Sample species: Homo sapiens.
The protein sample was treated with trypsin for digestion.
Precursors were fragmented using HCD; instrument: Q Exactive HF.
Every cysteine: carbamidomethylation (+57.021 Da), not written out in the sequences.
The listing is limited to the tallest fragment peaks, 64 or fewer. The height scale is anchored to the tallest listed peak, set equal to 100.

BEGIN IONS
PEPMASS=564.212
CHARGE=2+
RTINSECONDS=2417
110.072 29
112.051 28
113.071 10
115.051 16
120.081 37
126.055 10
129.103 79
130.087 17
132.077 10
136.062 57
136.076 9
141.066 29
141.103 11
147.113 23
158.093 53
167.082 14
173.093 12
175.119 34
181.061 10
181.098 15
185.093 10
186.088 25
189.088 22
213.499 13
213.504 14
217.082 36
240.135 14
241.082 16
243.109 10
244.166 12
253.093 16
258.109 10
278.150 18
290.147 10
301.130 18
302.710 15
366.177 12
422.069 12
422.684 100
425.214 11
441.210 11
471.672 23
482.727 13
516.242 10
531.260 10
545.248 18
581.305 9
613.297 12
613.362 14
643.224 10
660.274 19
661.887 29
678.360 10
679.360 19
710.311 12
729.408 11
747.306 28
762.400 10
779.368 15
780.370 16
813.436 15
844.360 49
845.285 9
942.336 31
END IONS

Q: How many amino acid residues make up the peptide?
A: 9 residues.

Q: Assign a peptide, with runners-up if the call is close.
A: NAPSDWDS(+79.97)R
Conf.: 0.98

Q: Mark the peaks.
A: 175.119 y1; 643.224 y4; 845.285 y6; 942.336 y7; 471.672 y7++; 186.088 b2; 545.248 y4-H3PO4; 660.274 y5-H3PO4; 747.306 y6-H3PO4; 844.360 y7-H3PO4; 422.684 y7-H3PO4++; 158.093 a2

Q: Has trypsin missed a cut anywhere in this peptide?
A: There are none.

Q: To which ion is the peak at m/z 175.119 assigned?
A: Identity of m/z 175.119: y1 - the last residue (R), charge 1+.

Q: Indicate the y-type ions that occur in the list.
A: y1, y4, y6 and y7.